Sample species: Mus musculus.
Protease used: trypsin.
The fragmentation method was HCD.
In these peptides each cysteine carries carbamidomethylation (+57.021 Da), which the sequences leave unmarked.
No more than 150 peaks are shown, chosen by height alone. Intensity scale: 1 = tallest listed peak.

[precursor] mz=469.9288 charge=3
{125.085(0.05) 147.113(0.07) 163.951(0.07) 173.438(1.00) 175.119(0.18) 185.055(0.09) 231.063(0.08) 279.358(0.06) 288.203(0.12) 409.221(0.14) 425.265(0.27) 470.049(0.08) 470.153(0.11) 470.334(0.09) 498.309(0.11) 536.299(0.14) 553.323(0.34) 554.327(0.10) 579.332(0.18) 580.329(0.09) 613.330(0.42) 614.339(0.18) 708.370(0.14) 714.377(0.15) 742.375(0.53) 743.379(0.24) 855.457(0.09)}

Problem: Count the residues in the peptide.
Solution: Peptide length = 11 residues.

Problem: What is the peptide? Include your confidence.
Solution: RVLEDEIQHLR 99%

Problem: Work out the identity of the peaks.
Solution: 175.12 [y1], 288.20 [y2], 425.27 [y3], 498.31 [b4], 536.30 [y4-NH3], 553.32 [y4], 554.33 [y4 isotope], 613.33 [b5], 614.34 [b5 isotope], 714.38 [a6], 742.38 [b6], 743.38 [b6 isotope], 855.46 [b7]

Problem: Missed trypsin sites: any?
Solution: 1 missed: after R1.

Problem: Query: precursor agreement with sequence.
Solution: Theoretical m/z = 469.9283, thus error = +1.1 ppm.

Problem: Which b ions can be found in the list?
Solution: b4, b5, b6 and b7.